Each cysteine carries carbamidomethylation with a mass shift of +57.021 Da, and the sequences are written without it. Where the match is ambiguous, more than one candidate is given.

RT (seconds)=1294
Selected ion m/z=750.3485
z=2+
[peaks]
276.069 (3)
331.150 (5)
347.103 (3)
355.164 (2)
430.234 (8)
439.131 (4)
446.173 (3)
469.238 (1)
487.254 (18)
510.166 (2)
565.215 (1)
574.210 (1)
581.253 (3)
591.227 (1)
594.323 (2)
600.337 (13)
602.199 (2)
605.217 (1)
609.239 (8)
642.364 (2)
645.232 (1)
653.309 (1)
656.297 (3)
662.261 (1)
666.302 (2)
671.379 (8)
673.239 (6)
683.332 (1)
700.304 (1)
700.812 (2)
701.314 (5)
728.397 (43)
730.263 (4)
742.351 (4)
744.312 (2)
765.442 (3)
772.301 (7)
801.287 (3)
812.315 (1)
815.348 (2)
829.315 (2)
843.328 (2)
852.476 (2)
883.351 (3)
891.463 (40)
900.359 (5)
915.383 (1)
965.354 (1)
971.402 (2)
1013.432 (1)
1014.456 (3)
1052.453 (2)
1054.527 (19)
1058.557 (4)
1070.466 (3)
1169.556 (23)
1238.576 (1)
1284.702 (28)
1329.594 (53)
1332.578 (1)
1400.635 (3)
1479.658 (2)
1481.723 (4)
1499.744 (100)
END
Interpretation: VACDYYGALGPADK, high, 99%
Modified residues: only the fixed ones | Theoretical neutral mass: 1498.6762 Da | Precursor mass error: +4.1 ppm | Backbone bonds with an ion: 11 of 13 | Order taken from the database: P11-A12, D13-K14
Explained peaks: 276.069 = int. CD; 331.150 = b3; 347.103 = int. ACD; 430.234 = y4; 439.131 = int. CDY; 446.173 = b4; 469.238 = y5-H2O; 487.254 = y5; 510.166 = int. ACDY; 591.227 = b5-H2O; 600.337 = y6; 602.199 = int. CDYY; 609.239 = b5; 656.297 = y12-H2O^2; 671.379 = y7; 700.812 = y13^2; 728.397 = y8; 744.312 = a6; 772.301 = b6; 829.315 = b7; 891.463 = y9; 900.359 = b8; 1013.432 = b9; 1052.453 = b10-H2O; 1054.527 = y10; 1070.466 = b10; 1169.556 = y11; 1238.576 = b12; 1329.594 = y12; 1400.635 = y13

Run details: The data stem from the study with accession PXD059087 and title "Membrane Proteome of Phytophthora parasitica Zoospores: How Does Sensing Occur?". Derived from Phytophthora nicotianae. The study asks which membrane proteins of Phytophthora parasitica zoospores could mediate environmental sensing, and whether they are polarized between flagella and cell body. Flagella and cell bodies were separated by vortexing, enriched for membrane proteins, gel-fractionated into bands and analysed by label-free LC-MS/MS in four biological replicates per fraction. Sample conditions: material: zoospore flagella membrane fraction; time: zoospore stage; medium: V8 liquid medium, then 2% water agar for 7 days, zoospores released in water; extract: membrane-enriched (Mem-PER), SDS-PAGE gel band in-gel tryptic digest. The proteins were cleaved with trypsin. The peptides were measured on timsTOF Pro.